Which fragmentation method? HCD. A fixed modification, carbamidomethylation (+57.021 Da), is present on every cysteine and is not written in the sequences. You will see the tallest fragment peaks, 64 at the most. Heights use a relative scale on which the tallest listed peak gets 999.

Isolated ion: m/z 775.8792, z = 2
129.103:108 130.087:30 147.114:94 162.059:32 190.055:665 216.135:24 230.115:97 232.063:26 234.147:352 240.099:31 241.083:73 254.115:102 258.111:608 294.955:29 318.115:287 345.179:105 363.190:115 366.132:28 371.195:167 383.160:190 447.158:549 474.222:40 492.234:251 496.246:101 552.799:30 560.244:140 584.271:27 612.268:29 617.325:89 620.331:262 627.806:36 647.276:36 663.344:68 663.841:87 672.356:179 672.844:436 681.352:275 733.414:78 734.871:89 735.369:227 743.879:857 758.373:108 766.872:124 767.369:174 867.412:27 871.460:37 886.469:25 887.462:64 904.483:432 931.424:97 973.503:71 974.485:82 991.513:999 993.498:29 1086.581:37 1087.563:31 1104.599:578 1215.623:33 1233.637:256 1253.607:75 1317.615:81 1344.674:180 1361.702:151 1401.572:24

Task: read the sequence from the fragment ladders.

Given a precursor m/z of 775.8792 and a charge of 2+, the neutral mass equals 1549.744 Da.

With water plus a proton (19.018) as the starting point, the y ladder from the C-terminus reads:
y1 147.114: +128.096 = K
y2 234.147: +87.033 = S
y3 363.190: +129.043 = E
y4 492.234: +129.044 = E
y5 620.331: +128.097 = K
y6 733.414: +113.083 = L/I
y8 904.483: +171.069 = a gap (could be G + N, in either order)
y9 991.513: +87.030 = S
y10 1104.599: +113.086 = L/I
y11 1233.637: +129.038 = E
y12 1361.702: +128.065 = Q
Difference between MH+ and the last y ion: 189.05 = M(+15.99) with the terminal +42.01

From the N-terminus, the b series, with one proton (1.007) as its origin:
b1 190.055: +189.048 = M(+15.99) with the terminal +42.01
b2 318.115: +128.060 = Q
b3 447.158: +129.043 = E
b4 560.244: +113.086 = L/I
b5 647.276: +87.032 = S
b? 931.424: +284.148 = a gap (could be Q + R, in either order)
b? 1317.615: +386.191 = a stretch that the mass alone does not identify
Difference between MH+ less water and the last b ion: 215.13 = a gap (could be K + S, in either order)

The steps fix [Acetyl]-M[Oxidation]QELS(171.069 Da)LKEESK, where a mass stands for residues that they leave open. I and L are not distinguished.

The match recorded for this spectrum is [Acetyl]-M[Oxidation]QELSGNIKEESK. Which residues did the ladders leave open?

GN weighs 171.064, for the gap of 171.069.
The whole peptide comes to 1549.729 Da, against 1549.744 measured.

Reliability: 99%
Peak labels: 991.513 is y9 | 743.879 is precursor-CH4SO++ | 190.055 is b1 | 258.111 is QE internal | 1104.599 is y10 | 447.158 is b3 | 672.844 is y12-NH3++ | 904.483 is y8 | 234.147 is y2 | 318.115 is b2 | 681.352 is y12++ | 620.331 is y5 | 1233.637 is y11 | 492.234 is y4 | 383.160 is b3-CH4SO | 1344.674 is y12-NH3 | 767.369 is precursor-NH3++ | 371.195 is QEL internal | 1361.702 is y12 | 560.244 is b4 | 766.872 is precursor-H2O++ | 363.190 is y3 | 129.103 is y1-H2O | 345.179 is y3-H2O | 254.115 is b2-CH4SO | 496.246 is b4-CH4SO | 230.115 is QE-CO internal | 931.424 is b8 | 147.114 is y1 | 617.325 is y11++ | 974.485 is y9-NH3 | 1317.615 is b11 | 733.414 is y6 | 1253.607 is b11-CH4SO | 973.503 is y9-H2O | 887.462 is y8-NH3 | 474.222 is y4-H2O | 1086.581 is y10-H2O | 647.276 is b5 | 1215.623 is y11-H2O | 162.059 is a1 | 240.099 is QE-H2O internal | 1087.563 is y10-NH3 | 130.087 is y1-NH3 | 552.799 is y10++ | 886.469 is y8-H2O | 216.135 is y2-H2O